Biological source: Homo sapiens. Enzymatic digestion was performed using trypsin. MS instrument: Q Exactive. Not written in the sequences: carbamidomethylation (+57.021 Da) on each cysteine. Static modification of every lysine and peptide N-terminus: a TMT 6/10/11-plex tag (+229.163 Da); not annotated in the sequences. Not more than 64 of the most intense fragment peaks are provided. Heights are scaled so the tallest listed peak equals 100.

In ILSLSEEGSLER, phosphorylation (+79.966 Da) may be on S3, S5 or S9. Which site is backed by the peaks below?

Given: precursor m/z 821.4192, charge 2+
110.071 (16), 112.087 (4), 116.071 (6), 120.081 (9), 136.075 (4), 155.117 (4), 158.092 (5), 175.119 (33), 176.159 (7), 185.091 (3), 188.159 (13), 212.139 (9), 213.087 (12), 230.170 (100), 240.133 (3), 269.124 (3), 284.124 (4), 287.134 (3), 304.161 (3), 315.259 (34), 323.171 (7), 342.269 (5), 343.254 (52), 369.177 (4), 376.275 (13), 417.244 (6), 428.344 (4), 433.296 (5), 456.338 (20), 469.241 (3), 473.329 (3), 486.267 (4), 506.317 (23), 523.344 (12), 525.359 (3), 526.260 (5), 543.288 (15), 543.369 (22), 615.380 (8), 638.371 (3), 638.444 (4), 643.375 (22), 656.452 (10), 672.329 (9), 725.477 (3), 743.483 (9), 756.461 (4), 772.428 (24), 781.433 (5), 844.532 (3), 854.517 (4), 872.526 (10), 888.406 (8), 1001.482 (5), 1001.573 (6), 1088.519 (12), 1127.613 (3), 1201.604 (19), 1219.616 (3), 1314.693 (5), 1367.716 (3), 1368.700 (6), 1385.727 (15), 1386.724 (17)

Evidence: b5 at 743.483, b6 at 872.526 and b7 at 1001.573. Fits S9. Does not fit S5. What is seen for b3 at 543.369, b4 at 656.452 and b6 at 872.526 fits S9 and does not fit S3. site: S9 | peptide: ILSLSEEGS(+79.97)LER.

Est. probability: 0.99
Annotated peaks:
* 112.087 = imm(R-NH3)
* 158.092 = y1-NH3
* 175.119 = y1
* 230.170 = whole tag
* 287.134 = y2-NH3
* 304.161 = y2
* 315.259 = a1
* 343.254 = b1
* 417.244 = y3
* 428.344 = a2
* 456.338 = b2
* 486.267 = y4-H3PO4
* 525.359 = b3-H2O
* 543.288 = y5-H3PO4
* 543.369 = b3
* 638.444 = b4-H2O
* 656.452 = b4
* 672.329 = y6-H3PO4
* 725.477 = b5-H2O
* 743.483 = b5
* 772.428 = parent-H3PO4²⁺
* 844.532 = a6
* 854.517 = b6-H2O
* 872.526 = b6
* 888.406 = y8-H3PO4
* 1001.482 = y9-H3PO4
* 1001.573 = b7
* 1088.519 = y10-H3PO4
* 1127.613 = b9-H3PO4
* 1201.604 = y11-H3PO4